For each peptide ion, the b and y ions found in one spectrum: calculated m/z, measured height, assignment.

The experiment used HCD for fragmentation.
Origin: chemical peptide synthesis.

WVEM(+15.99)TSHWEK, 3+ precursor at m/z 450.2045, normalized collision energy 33
<peaks>
pic 147.113 / 10000 [y1]
pic 276.155 / 3083 [y2]
pic 286.155 / 1247 [b2]
pic 300.150 / 1168 [y4^2+]
pic 394.190 / 1533 [y6^2+]
pic 462.235 / 9175 [y3]
pic 467.708 / 1992 [y7^2+]
pic 532.229 / 1908 [y8^2+]
pic 581.763 / 1768 [y9^2+]
pic 599.294 / 5205 [y4]
pic 686.326 / 5742 [y5]
pic 787.373 / 7656 [y6]
pic 934.409 / 2969 [y7]
pic 1063.451 / 2046 [y8]
</peaks>

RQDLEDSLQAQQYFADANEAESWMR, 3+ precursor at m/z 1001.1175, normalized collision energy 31
<peaks>
pic 143.087 / 86 [b2^2+]
pic 175.119 / 3711 [y1]
pic 290.139 / 85 [y4^2+]
pic 306.159 / 2378 [y2]
pic 321.664 / 131 [b5^2+]
pic 390.179 / 211 [y6^2+]
pic 400.194 / 1188 [b3]
pic 422.693 / 983 [b7^2+]
pic 479.235 / 1578 [b8^2+]
pic 492.239 / 2155 [y3]
pic 513.278 / 1043 [b4]
pic 543.265 / 2732 [b9^2+]
pic 578.783 / 2703 [b10^2+]
pic 579.271 / 8545 [y4]
pic 604.754 / 118 [y10^2+]
pic 642.321 / 2954 [b5]
pic 642.813 / 2233 [b11^2+]
pic 706.842 / 8135 [b12^2+]
pic 708.313 / 3508 [y5]
pic 713.806 / 260 [y12^2+]
pic 757.348 / 3481 [b6]
pic 779.350 / 6602 [y6]
pic 788.374 / 4478 [b13^2+]
pic 795.338 / 694 [y13^2+]
pic 844.380 / 5635 [b7]
pic 861.908 / 82 [b14^2+]
pic 897.426 / 1844 [b15^2+]
pic 908.393 / 2212 [y7]
pic 957.464 / 7163 [b8]
pic 958.915 / 78 [y16^2+]
pic 990.458 / 767 [b17^2+]
pic 1022.436 / 5566 [y8]
pic 1079.487 / 275 [y18^2+]
pic 1085.522 / 6934 [b9]
pic 1093.473 / 6685 [y9]
pic 1112.001 / 679 [b19^2+]
pic 1156.559 / 4731 [b10]
pic 1208.500 / 10000 [y10]
pic 1212.041 / 78 [b21^2+]
pic 1279.537 / 7271 [y11]
pic 1284.618 / 3689 [b11]
pic 1348.597 / 620 [b23^2+]
pic 1412.676 / 2482 [b12]
pic 1426.606 / 6411 [y12]
pic 1575.740 / 520 [b13]
pic 1589.669 / 4341 [y13]
pic 1717.728 / 350 [y14]
pic 1722.808 / 546 [b14]
pic 1793.845 / 261 [b15]
pic 1845.786 / 579 [y15]
pic 1908.872 / 101 [b16]
pic 1979.909 / 43 [b17]
</peaks>

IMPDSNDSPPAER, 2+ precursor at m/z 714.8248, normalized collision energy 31
<peaks>
pic 175.119 / 10000 [y1]
pic 245.132 / 1821 [b2]
pic 375.199 / 373 [y3]
pic 386.185 / 197 [y7^2+]
pic 472.251 / 3464 [y4]
pic 486.723 / 123 [y9^2+]
pic 569.304 / 6611 [y5]
pic 592.763 / 9868 [y11^2+]
pic 656.336 / 5205 [y6]
pic 658.283 / 3008 [y12^2+]
pic 658.286 / 3008 [b6]
pic 771.363 / 1410 [y7]
pic 885.406 / 1425 [y8]
pic 972.438 / 5703 [y9]
pic 1087.465 / 2566 [y10]
pic 1184.518 / 6904 [y11]
pic 1315.558 / 171 [y12]
</peaks>